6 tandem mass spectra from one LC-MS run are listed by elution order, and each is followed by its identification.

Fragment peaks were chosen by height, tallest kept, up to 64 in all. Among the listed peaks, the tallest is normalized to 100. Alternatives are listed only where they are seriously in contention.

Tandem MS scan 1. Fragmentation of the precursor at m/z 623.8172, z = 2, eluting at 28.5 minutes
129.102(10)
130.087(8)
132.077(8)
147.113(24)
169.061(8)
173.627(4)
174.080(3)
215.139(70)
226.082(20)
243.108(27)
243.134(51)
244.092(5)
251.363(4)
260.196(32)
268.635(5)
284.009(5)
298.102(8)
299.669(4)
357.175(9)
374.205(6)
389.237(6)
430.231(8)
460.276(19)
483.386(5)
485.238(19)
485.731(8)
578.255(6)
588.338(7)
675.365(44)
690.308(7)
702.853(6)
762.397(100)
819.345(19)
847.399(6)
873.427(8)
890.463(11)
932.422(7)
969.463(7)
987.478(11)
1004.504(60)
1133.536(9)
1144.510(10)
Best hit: LENQSSQAELK
Chance of being right: 0.99
Bonds covered: 10 of 10
Protein: Chromogranin-A (CHGA, P10645)
Neutral mass: 1245.620 Da
Annotated peaks: 147.113 y1, 260.196 y2, 389.237 y3, 460.276 y4, 588.338 y5, 675.365 y6, 762.397 y7, 890.463 y8, 1004.504 y9, 1133.536 y10, 243.134 b2, 357.175 b3, 485.238 b4, 129.102 y1-H2O, 130.087 y1-NH3, 873.427 y8-NH3, 987.478 y9-NH3, 215.139 a2, 226.082 EN-H2O internal, 243.108 NQ internal, 244.092 EN internal

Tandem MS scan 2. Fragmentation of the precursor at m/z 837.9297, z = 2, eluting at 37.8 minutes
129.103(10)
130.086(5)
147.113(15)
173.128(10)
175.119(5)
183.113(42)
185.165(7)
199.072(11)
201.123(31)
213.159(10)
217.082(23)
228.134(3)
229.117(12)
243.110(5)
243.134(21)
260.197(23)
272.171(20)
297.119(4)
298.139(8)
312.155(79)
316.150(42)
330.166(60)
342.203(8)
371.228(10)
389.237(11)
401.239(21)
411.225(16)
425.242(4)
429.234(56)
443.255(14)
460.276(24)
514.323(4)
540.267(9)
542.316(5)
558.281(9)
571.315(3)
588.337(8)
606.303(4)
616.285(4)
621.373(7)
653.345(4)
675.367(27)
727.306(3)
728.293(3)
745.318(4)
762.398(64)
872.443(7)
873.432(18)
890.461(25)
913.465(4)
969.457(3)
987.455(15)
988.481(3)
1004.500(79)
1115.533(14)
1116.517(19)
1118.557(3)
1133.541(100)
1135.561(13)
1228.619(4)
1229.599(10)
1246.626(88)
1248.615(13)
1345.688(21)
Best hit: LSEVLENQSSQAELK
Chance of being right: 0.99
Bonds covered: 13 of 14
Protein: Chromogranin-A (CHGA, P10645)
Neutral mass: 1673.845 Da
Annotated peaks: 147.113 y1, 260.197 y2, 389.237 y3, 460.276 y4, 588.337 y5, 675.367 y6, 762.398 y7, 890.461 y8, 1004.500 y9, 1133.541 y10, 1246.626 y11, 1345.688 y12, 201.123 b2, 330.166 b3, 429.234 b4, 542.316 b5, 913.465 b8, 129.103 y1-H2O, 130.086 y1-NH3, 371.228 y3-H2O, 443.255 y4-NH3, 872.443 y8-H2O, 873.432 y8-NH3, 1115.533 y10-H2O, 1116.517 y10-NH3, 1228.619 y11-H2O, 1229.599 y11-NH3, 183.113 b2-H2O, 312.155 b3-H2O, 411.225 b4-H2O, 653.345 b6-H2O, 173.128 a2, 401.239 a4, 514.323 a5, 185.165 VL-CO internal, 199.072 SE-H2O internal, 213.159 VL internal, 217.082 SE internal, 229.117 EV internal, 243.110 NQ internal, 243.134 LE internal, 298.139 SEV-H2O internal, 316.150 SEV internal, 342.203 EVL internal

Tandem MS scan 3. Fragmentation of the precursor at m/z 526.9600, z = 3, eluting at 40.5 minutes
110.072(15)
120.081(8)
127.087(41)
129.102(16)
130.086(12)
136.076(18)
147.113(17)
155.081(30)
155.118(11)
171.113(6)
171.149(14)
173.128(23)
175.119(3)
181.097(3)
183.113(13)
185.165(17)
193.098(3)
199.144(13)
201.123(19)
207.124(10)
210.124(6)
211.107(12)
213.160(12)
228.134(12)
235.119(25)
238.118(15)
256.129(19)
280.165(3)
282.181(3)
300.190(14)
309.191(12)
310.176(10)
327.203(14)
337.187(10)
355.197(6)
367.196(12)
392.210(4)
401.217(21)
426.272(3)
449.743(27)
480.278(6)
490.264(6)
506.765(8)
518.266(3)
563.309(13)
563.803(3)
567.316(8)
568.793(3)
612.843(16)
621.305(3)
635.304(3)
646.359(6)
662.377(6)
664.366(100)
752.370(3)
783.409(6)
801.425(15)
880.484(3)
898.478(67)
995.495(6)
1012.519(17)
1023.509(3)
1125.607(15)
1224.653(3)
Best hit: GPTVVLNPHPSLGYK
Chance of being right: 0.99
Bonds covered: 13 of 14
Protein: Chromogranin-A (CHGA, P10645)
Neutral mass: 1577.858 Da
Annotated peaks: 147.113 y1, 310.176 y2, 367.196 y3, 480.278 y4, 567.316 y5, 664.366 y6, 801.425 y7, 401.217 y7++, 898.478 y8, 449.743 y8++, 1012.519 y9, 506.765 y9++, 1125.607 y10, 563.309 y10++, 612.843 y11++, 662.377 y12++, 155.081 b2, 256.129 b3, 355.197 b4, 129.102 y1-H2O, 130.086 y1-NH3, 646.359 y6-H2O, 783.409 y7-H2O, 392.210 y7-H2O++, 995.495 y9-NH3, 238.118 b3-H2O, 337.187 b4-H2O, 127.087 a2, 228.134 a3, 327.203 a4, 171.113 LG internal, 171.149 VV-CO internal, 173.128 TV-CO internal, 183.113 TV-H2O internal, 185.165 VL-CO internal, 199.144 VV internal, 201.123 TV internal, 207.124 PH-CO internal, 213.160 VL internal, 235.119 PH internal, 282.181 TVV-H2O internal, 300.190 TVV internal, 426.272 VVLN internal, 110.072 immonium H, 136.076 immonium Y

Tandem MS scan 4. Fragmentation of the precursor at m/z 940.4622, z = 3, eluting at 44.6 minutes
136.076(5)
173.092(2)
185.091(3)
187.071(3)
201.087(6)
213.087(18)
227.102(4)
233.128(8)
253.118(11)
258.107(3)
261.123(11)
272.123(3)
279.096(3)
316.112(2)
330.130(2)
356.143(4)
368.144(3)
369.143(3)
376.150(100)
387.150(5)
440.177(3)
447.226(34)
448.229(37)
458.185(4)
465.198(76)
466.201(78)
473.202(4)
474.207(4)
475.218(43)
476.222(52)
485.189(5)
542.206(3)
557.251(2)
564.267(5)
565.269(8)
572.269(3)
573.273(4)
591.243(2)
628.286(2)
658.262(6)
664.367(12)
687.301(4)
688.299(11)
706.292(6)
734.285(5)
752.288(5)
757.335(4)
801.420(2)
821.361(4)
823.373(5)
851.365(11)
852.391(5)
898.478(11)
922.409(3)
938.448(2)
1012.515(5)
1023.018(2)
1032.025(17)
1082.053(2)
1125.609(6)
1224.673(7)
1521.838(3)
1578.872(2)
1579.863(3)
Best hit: AEAGEEAVPEEEGPTVVLNPHPSLGYK
Chance of being right: 0.90
Bonds covered: 13 of 26
Protein: Chromogranin-A (CHGA, P10645)
Neutral mass: 2818.365 Da
Annotated peaks: 664.367 y6, 801.420 y7, 898.478 y8, 1012.515 y9, 1125.609 y10, 1224.673 y11, 1521.838 y14, 1578.872 y15, 1032.025 y19++, 201.087 b2, 272.123 b3, 458.185 b5, 658.262 b7, 757.335 b8, 1023.018 y19-H2O++, 440.177 b5-H2O, 173.092 a2, 136.076 immonium Y, 1579.863 y15 13C

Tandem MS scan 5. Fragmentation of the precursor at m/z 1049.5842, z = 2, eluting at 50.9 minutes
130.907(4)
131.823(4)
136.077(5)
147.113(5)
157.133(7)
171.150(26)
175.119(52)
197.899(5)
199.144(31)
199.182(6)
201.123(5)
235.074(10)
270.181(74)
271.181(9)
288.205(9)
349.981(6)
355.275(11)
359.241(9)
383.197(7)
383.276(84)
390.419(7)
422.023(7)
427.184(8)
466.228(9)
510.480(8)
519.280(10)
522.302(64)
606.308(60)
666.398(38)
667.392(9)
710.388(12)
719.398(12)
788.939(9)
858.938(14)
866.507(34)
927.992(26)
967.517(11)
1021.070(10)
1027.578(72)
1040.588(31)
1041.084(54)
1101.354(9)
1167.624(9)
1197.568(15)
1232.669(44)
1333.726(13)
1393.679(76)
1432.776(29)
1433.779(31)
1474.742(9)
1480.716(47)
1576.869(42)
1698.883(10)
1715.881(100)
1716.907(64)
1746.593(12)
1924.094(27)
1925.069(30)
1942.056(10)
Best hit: LLRPGEVTPGLSQVEYALR
Chance of being right: 0.90
Bonds covered: 8 of 18
Protein: Xaa-Pro aminopeptidase 3 (XPNPEP3, Q9NQH7)
Neutral mass: 2097.154 Da
Annotated peaks: 175.119 y1, 288.205 y2, 359.241 y3, 522.302 y4, 1232.669 y11, 1333.726 y12, 1432.776 y13, 1715.881 y16, 383.276 b3, 666.398 b6, 866.507 b8, 1576.869 b15, 788.939 b15++, 271.181 y2-NH3, 1698.883 y16-NH3, 927.992 y17-NH3++, 199.182 a2, 355.275 a3, 1040.588 parent-H2O++, 1041.084 parent-NH3++, 201.123 VT internal, 136.077 immonium Y, 1433.779 y13 13C

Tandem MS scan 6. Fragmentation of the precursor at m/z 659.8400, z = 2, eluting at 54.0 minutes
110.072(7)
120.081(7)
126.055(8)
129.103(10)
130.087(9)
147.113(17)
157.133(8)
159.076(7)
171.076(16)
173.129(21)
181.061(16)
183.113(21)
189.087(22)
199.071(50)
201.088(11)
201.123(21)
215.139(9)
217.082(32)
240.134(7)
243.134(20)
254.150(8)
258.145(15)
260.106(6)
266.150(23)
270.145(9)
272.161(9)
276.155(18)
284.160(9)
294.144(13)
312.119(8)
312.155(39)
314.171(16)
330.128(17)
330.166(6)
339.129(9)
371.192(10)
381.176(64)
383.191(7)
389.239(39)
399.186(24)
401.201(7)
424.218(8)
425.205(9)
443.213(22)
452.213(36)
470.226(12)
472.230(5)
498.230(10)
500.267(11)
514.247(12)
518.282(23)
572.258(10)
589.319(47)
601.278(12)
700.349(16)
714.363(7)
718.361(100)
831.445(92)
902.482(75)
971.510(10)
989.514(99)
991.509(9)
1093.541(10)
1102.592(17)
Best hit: ESLSAIEAELEK
Chance of being right: 0.99
Bonds covered: 10 of 11
Protein: Chromogranin-A (CHGA, P10645)
Neutral mass: 1317.665 Da
Annotated peaks: 147.113 y1, 276.155 y2, 389.239 y3, 518.282 y4, 589.319 y5, 718.361 y6, 831.445 y7, 902.482 y8, 989.514 y9, 1102.592 y10, 217.082 b2, 330.166 b3, 129.103 y1-H2O, 130.087 y1-NH3, 258.145 y2-H2O, 500.267 y4-H2O, 700.349 y6-H2O, 971.510 y9-H2O, 199.071 b2-H2O, 312.155 b3-H2O, 399.186 b4-H2O, 470.226 b5-H2O, 189.087 a2, 159.076 SA internal, 173.129 SL-CO internal, 183.113 SL-H2O internal, 201.088 EA internal, 201.123 SL internal, 215.139 IE-CO internal, 243.134 IE internal, 254.150 LSA-H2O internal, 272.161 LSA internal, 312.119 EAE-H2O internal, 314.171 AIE internal, 330.128 EAE internal, 401.201 SAIE internal, 443.213 IEAE internal

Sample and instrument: Material from Homo sapiens was analysed. Fragmentation was carried out by HCD.